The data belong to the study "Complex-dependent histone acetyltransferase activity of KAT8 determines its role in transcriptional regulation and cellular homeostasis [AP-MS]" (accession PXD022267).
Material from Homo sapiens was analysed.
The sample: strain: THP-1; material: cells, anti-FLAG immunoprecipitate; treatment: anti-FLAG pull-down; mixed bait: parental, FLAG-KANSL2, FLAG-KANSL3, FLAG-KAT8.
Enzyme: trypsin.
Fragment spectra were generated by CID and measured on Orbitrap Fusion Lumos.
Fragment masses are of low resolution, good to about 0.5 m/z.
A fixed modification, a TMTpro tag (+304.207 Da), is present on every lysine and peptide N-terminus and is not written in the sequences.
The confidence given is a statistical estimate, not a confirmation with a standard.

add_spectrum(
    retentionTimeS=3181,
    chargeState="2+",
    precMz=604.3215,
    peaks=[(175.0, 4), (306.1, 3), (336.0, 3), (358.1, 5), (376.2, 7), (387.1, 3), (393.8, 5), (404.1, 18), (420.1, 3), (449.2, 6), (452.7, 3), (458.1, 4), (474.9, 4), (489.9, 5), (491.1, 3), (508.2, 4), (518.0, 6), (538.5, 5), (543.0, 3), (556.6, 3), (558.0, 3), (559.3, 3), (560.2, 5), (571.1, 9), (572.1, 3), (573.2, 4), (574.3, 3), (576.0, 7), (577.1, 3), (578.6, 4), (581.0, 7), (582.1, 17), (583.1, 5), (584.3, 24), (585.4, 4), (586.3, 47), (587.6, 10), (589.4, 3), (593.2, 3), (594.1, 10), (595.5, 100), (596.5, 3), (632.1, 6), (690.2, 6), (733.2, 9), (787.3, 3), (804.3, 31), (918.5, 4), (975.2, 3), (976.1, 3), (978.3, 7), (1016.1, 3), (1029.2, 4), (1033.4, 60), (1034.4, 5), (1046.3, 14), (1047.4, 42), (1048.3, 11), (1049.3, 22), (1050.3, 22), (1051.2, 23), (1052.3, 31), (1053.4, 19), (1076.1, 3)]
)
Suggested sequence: VGGGGTAGGDR, 99%
Calculated monoisotopic mass: 1206.6278 Da
Bonds covered: 5 of 10
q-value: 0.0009
From protein: Eukaryotic translation initiation factor 3 subunit J (EIF3J, O75822)
Organism: Homo sapiens
Precursor neutral mass: 1206.628 Da
Residues whose order the peaks leave open: V1-G3, A7-G9
Annotation: y1 at 175.0 | y6 at 576.0 | y8 at 690.2 | b5 at 632.1 | b6 at 733.2 | b9 at 918.5 | b10 at 1033.4 | y5-NH3 at 458.1 | a1 at 376.2 | b1 or y4 at 404.1 | y10 or b7 at 804.3 | p-H2O²⁺ at 595.5 | y6+i at 577.1 | b10+i at 1034.4